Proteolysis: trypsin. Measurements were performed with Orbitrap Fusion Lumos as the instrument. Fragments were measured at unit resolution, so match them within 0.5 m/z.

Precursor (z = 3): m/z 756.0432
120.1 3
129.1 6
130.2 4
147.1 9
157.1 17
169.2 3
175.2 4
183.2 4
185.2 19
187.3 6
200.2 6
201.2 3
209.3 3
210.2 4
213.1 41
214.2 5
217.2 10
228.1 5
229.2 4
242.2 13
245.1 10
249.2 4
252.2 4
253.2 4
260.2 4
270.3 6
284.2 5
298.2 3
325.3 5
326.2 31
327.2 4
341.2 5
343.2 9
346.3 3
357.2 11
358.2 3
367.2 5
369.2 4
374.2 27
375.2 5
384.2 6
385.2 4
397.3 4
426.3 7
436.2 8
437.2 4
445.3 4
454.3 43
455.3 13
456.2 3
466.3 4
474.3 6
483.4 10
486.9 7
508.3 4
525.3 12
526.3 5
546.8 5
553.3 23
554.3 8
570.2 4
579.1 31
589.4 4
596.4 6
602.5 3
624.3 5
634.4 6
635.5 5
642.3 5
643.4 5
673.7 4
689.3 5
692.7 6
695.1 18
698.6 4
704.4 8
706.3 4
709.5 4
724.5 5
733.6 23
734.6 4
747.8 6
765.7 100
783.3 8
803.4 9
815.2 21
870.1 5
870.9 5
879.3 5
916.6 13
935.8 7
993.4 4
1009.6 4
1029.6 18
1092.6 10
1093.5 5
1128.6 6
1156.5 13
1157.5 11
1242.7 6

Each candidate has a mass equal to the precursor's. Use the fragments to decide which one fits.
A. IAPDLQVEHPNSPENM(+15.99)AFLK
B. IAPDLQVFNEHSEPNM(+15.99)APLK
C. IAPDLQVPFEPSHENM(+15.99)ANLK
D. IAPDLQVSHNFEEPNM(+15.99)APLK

Candidate C.

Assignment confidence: 0.99
Labelled peaks: {"imm(F)": 120.1, "y1": 147.1, "a2": 157.1, "b2": 185.2, "y2-H2O": 242.2, "y2": 260.2, "y3-NH3": 357.2, "y3-NH3 isotope": 358.2, "y3": 374.2, "y3 isotope": 375.2, "b4": 397.3, "y4": 445.3, "y10++": 579.1, "y11++": 643.4, "y18+++": 695.1, "y6": 706.3, "y13++": 765.7, "y14++": 815.2, "b10-H2O": 1092.6, "y10": 1156.5, "y10 isotope": 1157.5}